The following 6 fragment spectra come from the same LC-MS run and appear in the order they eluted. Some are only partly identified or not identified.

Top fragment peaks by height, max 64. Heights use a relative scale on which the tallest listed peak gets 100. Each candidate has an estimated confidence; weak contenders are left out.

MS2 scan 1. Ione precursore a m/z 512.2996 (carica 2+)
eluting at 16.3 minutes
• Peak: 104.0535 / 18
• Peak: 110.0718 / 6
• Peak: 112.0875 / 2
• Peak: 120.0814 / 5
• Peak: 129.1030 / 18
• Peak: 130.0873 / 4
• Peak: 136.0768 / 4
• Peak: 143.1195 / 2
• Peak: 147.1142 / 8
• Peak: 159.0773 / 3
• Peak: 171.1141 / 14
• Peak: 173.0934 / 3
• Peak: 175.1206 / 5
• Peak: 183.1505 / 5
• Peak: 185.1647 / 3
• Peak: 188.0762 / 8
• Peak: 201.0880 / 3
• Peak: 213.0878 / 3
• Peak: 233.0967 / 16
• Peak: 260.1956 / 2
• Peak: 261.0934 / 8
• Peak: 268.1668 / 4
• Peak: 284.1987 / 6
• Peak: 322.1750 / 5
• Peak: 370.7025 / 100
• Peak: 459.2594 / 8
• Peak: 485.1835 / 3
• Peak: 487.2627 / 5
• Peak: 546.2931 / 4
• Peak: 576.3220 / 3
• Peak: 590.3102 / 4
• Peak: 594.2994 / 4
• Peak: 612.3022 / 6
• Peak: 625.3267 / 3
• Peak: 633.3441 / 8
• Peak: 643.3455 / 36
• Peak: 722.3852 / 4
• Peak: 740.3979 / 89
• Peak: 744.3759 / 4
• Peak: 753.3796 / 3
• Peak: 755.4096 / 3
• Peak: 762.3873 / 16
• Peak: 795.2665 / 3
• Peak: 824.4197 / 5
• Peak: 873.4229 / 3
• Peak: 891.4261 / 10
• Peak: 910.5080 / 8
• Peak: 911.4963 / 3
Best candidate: IGLPPSPSQK
Estimated probability: 98%
Mass error: +8.4 ppm
Protein match: tRNA 2-selenouridine synthase (SAMN02745219_00338, A0A1M6B7S0)
Measured neutral mass: 1022.585 Da
Peak labels:
- 370.7025: y7²⁺
- 740.3979: y7
- 643.3455: y6
- 129.1030: y1-H2O
- 171.1141: b2
- 147.1142: y1
- 910.5080: y9
- 459.2594: y4
- 284.1987: b3
- 322.1750: y6²⁺
- 130.0873: y1-NH3
- 546.2931: y5
- 268.1668: internal-GLP
- 722.3852: y7-H2O
- 143.1195: a2

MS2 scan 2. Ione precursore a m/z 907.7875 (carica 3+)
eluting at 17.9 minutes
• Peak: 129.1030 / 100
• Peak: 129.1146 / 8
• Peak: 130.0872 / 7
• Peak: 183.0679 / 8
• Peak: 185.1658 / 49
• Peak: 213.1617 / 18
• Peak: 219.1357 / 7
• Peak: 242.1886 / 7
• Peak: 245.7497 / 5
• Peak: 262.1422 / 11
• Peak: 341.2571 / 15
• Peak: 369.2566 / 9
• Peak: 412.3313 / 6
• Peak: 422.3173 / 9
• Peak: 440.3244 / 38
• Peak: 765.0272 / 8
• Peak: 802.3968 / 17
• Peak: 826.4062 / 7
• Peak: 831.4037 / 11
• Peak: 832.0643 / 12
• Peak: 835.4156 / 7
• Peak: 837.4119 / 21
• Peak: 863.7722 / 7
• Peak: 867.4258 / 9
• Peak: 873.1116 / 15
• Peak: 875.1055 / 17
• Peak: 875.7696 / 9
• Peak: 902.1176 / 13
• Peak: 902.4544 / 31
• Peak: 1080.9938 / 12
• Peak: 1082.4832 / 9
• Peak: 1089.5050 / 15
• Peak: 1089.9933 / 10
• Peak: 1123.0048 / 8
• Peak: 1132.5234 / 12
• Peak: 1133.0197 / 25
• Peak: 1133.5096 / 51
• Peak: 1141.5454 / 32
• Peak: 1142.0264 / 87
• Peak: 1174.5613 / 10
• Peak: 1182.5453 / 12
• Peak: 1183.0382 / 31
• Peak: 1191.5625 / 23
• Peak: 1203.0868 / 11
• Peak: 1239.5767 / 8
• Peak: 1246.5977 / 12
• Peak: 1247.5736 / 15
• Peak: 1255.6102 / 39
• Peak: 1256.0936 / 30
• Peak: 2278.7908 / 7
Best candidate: no peptide assigned
Measured neutral mass: 2720.341 Da

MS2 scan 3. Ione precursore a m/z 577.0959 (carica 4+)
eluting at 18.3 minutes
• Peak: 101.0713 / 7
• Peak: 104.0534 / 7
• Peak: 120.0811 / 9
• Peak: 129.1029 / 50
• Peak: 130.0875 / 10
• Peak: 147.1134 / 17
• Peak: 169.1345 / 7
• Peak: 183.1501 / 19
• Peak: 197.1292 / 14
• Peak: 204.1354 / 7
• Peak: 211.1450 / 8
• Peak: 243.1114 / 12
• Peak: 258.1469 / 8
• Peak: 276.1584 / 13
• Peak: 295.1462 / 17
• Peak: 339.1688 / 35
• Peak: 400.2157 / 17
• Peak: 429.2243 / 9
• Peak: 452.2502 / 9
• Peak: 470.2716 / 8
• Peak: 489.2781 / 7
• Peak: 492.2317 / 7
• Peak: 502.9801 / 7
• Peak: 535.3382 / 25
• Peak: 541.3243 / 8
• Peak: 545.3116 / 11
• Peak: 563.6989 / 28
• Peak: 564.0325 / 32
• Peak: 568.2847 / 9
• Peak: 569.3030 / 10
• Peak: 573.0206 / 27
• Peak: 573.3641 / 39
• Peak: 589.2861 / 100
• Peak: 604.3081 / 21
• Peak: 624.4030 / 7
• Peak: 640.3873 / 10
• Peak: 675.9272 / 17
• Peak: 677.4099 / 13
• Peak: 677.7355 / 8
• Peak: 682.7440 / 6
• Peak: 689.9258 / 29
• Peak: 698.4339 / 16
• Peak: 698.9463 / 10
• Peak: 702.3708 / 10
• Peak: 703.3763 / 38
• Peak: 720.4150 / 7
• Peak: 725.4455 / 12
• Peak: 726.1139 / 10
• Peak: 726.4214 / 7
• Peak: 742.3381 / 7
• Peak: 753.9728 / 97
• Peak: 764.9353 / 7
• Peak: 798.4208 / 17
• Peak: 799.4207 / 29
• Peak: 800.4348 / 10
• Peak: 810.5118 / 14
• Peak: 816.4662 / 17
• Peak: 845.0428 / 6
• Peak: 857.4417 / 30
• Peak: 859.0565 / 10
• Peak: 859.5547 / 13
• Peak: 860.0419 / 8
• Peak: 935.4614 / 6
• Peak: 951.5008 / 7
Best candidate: MKIRPLGERVVVKPLPSEEK
Estimated probability: 99%
Mass error: +8.4 ppm
Protein match: Co-chaperonin GroES (groES, A0A1M6E6F8)
Measured neutral mass: 2304.354 Da
Peak labels:
- 589.2861: y5
- 753.9728: b13²⁺
- 129.1029: y1-H2O
- 689.9258: b12²⁺
- 799.4207: y7
- 573.0206: b15³⁺
- 535.3382: b14³⁺
- 183.1501: internal-PL-CO
- 147.1134: y1
- 295.1462: y5²⁺
- 400.2157: y7²⁺
- 859.5547: b15²⁺+i
- 677.4099: b18³⁺
- 276.1584: y2
- 243.1114: b2-NH3
- 725.4455: y19³⁺
- 702.3708: y6
- 859.0565: b15²⁺
- 130.0875: y1-NH3
- 640.3873: b11²⁺
- 258.1469: y2-H2O
- 541.3243: b9²⁺
- 211.1450: internal-PL
- 104.0534: immonium M
- 502.9801: b13³⁺
- 492.2317: y4
- 720.4150: b19³⁺
- 682.7440: y18³⁺

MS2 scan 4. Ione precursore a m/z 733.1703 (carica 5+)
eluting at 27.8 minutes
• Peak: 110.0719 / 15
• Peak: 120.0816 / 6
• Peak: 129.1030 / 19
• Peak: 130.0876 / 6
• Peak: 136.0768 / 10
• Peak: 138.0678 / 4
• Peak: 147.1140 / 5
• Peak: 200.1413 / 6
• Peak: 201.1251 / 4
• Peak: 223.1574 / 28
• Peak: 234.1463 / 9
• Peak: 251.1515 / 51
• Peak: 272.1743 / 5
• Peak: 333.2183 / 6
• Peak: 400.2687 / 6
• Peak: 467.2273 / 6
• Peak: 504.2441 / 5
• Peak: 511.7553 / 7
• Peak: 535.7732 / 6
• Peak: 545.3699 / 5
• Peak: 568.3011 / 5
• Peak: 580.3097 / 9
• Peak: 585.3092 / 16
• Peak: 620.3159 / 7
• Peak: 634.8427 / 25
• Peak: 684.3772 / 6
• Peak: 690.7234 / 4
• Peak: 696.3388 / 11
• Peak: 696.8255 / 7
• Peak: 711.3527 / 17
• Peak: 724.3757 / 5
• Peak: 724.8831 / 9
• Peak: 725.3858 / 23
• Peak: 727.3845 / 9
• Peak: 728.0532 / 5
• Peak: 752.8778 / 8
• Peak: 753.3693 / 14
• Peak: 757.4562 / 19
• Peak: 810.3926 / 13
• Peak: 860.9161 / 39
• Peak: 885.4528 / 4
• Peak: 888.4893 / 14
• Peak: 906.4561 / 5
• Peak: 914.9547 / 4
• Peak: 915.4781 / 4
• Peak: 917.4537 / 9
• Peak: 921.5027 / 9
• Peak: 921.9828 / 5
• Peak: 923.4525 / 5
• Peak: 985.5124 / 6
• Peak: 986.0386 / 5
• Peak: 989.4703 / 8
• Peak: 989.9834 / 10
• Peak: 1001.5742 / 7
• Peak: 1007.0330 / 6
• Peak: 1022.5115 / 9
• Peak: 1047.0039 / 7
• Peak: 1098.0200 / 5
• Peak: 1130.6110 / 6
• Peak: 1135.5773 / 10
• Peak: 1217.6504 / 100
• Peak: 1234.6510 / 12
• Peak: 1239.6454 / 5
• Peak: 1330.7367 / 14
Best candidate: KVITDHSTMGVVVTTDGSITDIPRENYVEAEER
Estimated probability: 90%
Mass error: +5.7 ppm
Protein match: Stage IV sporulation protein A (SAMN02745219_02031, A0A1M6HIP2)
Measured neutral mass: 3660.815 Da
Peak labels:
- 860.9161: y14²⁺
- 634.8427: b12²⁺
- 585.3092: b11²⁺
- 110.0719: immonium H
- 810.3926: y13²⁺
- 696.3388: y11²⁺
- 136.0768: immonium Y
- 917.4537: y15²⁺
- 752.8778: y12²⁺
- 1047.0039: y18²⁺
- 684.3772: b13²⁺
- 467.2273: internal-ITDH
- 535.7732: b10²⁺
- 906.4561: b18-NH3²⁺
- 504.2441: y4

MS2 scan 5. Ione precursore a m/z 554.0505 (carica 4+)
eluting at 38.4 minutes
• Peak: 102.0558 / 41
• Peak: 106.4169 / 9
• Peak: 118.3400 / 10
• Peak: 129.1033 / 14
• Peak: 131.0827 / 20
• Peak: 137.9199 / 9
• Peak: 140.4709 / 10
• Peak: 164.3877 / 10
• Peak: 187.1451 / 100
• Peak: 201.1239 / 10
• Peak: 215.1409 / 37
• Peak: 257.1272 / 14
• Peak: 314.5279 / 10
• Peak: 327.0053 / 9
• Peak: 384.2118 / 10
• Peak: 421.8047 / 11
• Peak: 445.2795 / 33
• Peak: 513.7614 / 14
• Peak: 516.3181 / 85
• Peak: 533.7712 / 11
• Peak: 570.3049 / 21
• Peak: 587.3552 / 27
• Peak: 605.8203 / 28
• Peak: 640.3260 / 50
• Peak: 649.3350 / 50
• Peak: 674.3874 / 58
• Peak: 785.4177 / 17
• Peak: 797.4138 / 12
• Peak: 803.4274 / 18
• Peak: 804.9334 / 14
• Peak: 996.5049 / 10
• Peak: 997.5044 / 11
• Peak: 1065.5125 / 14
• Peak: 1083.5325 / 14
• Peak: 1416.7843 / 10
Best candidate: TIGEKMHQTLASLESAAANLK
Estimated probability: 99%
Mass error: +9.4 ppm
Protein match: DUF1657 domain-containing protein (SAMN02745219_02515, A0A1M6J5K1)
Measured neutral mass: 2212.173 Da
Peak labels:
- 187.1451: a2
- 516.3181: y5
- 674.3874: y7
- 649.3350: b12²⁺
- 640.3260: b12-H2O²⁺
- 102.0558: immonium E
- 215.1409: b2
- 445.2795: y4
- 605.8203: b11²⁺
- 587.3552: y6
- 570.3049: b10²⁺
- 803.4274: y8
- 785.4177: y8-H2O
- 129.1033: y1-H2O
- 257.1272: internal-AAN
- 513.7614: b9²⁺
- 201.1239: internal-SL
- 1416.7843: y14

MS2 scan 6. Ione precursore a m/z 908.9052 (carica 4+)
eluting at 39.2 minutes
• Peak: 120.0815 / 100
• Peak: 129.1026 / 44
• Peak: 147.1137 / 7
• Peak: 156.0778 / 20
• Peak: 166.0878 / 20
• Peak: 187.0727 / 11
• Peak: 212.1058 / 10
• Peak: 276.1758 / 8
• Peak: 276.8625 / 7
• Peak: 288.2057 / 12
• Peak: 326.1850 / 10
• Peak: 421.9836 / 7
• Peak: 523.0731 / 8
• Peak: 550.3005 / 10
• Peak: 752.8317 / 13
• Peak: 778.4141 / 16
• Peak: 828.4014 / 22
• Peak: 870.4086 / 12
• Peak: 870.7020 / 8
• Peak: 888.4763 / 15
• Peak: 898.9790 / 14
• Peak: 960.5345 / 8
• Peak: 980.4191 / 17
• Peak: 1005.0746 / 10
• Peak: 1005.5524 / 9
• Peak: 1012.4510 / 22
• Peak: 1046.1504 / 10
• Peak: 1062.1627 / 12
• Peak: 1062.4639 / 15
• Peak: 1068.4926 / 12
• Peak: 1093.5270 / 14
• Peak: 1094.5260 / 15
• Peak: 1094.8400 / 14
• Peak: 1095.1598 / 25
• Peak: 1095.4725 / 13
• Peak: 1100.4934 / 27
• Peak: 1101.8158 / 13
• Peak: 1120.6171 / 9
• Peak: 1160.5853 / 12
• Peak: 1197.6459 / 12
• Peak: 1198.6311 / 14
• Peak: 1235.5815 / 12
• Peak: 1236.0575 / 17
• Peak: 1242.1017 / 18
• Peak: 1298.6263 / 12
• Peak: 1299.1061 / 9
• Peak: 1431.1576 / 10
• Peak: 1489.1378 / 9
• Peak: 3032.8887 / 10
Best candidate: unknown
Measured neutral mass: 3631.592 Da

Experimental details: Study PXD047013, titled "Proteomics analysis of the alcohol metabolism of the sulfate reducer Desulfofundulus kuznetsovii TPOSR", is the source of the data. Source species: Desulfofundulus sp. TPOSR. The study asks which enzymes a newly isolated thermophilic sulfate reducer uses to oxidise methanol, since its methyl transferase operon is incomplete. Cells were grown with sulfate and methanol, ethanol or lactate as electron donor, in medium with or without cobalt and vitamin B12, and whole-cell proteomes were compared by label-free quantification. The sample: strain: TPOSR (DSM 110707); genome: GCF_011393055.1; material: cells; treatment: methanol (20 mM) as electron donor; time: mid-exponential phase. Proteolysis was carried out with trypsin. Which instrument and fragmentation? Orbitrap Exploris 480 and HCD.